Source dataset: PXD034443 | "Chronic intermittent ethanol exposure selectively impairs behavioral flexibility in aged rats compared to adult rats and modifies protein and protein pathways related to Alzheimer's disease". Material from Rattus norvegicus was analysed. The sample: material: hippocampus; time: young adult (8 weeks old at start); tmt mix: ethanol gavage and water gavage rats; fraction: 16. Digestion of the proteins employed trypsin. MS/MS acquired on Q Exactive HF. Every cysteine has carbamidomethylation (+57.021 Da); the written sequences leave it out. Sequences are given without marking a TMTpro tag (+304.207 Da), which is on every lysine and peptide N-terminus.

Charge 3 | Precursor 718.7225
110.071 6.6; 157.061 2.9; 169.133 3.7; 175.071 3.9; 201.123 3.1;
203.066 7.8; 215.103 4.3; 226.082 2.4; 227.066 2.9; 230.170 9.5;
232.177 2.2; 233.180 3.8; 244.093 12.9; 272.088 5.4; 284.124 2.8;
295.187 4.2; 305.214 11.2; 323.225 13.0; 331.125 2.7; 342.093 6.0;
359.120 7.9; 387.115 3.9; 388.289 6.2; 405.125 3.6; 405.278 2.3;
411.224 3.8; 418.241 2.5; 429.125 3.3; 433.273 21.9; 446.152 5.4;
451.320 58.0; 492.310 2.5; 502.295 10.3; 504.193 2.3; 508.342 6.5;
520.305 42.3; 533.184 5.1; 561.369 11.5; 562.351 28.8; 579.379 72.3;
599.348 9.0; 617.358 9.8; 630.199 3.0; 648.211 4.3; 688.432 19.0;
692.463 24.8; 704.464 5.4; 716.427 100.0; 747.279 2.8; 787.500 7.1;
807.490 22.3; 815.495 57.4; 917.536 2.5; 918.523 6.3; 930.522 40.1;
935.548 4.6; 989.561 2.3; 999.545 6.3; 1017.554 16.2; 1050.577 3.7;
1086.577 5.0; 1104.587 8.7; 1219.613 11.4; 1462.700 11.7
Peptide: QSPVVN[Deamidated]SSDQDIQK
Match confidence: high, 99%
Theoretical neutral mass: 2153.1461 Da
Mass error: -0.2 ppm
Share of listed intensity explained: 86%
Backbone bonds with an ion: 13 of 13
From protein: RAB11-binding protein RELCH (Relch, A0A8I5ZRA1)
Location: 421-434
Species: Rattus norvegicus
Residues the ladder does not order: none
Identified fragments: int. SS-18 = 157.06, int. SS = 175.07, int. N[Deamidated]S = 203.07, int. VN[Deamidated] = 215.10, int. DQ = 244.09, intact tag = 305.21, int. SDQ = 331.13, int. DQD = 359.12, int. N[Deamidated]SSD = 405.13, a1 = 405.28, int. PVVN[Deamidated] = 411.22, b1 = 433.27, int. SDQD = 446.15, y1 = 451.32, a2 = 492.31, b2-18 = 502.30, b2 = 520.31, y2-18 = 561.37, y2-17 = 562.35, y2 = 579.38, b3-18 = 599.35, b3 = 617.36, a4 = 688.43, y3 = 692.46, b4 = 716.43, a5 = 787.50, y4 = 807.49, b5 = 815.50, y5-18 = 917.54, y5-17 = 918.52, b6 = 930.52, y5 = 935.55, a7 = 989.56, b7-18 = 999.55, b7 = 1017.55, y6 = 1050.58, b8-18 = 1086.58, b8 = 1104.59, b9 = 1219.61, b11 = 1462.70